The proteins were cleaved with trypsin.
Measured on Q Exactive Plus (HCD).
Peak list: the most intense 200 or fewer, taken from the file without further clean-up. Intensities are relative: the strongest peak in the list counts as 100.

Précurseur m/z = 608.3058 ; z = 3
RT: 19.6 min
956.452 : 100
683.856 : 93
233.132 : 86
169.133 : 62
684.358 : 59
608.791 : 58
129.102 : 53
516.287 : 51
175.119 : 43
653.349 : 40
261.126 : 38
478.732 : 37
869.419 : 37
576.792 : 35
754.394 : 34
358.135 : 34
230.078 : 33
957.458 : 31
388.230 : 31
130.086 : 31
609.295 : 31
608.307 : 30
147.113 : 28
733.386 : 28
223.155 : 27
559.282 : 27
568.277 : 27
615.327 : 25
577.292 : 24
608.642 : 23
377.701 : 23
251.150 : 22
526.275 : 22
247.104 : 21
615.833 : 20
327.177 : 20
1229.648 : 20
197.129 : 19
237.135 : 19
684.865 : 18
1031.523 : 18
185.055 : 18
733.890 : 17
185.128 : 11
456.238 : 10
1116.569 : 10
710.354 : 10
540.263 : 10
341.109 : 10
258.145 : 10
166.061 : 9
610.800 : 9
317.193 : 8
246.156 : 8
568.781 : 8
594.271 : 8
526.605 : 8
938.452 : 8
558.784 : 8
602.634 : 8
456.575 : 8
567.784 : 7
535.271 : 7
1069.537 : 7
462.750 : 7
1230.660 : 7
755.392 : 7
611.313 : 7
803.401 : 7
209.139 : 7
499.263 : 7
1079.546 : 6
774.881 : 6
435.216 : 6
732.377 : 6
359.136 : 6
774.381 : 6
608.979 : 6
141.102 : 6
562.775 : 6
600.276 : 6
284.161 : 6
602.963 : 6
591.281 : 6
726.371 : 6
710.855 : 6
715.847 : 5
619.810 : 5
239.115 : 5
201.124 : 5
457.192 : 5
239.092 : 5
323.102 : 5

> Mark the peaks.
- 147.113: y_1 +K
- 1116.569: y_9
- 558.784: y_9 2+
- 1229.648: y_10 +L
- 615.327: y_10 2+
- 683.856: y_11 2+ +H
- 733.386: y_12 2+ +V
- 230.078: b_2 +DN
- 358.135: b_3 +Q
- 710.354: b_12 2+
- 774.381: b_13 2+ +Q
- 129.102: y_1-H2O
- 130.086: y_1-NH3
- 258.145: y_2-H2O
- 341.109: b_3-NH3
- 602.634: p-NH3 3+
- 608.307: p 3+
- 359.136: b_3 isotope
- 608.642: p 3+ isotope
- 608.979: p 3+ 2nd isotope
- 615.833: y_10 2+ isotope
- 684.358: y_11 2+ isotope
- 684.865: y_11 2+ 2nd isotope
- 710.855: b_12 2+ isotope
- 733.890: y_12 2+ isotope
- 774.881: b_13 2+ isotope
- 1230.660: y_10 isotope

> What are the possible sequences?
DNQVHLEQLRADQEK
Match probability: 0.99
Could also be: nothing close

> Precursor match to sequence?
With a calculated m/z of 608.3063, the error comes to -0.7 ppm.

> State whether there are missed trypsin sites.
1 found, after R10.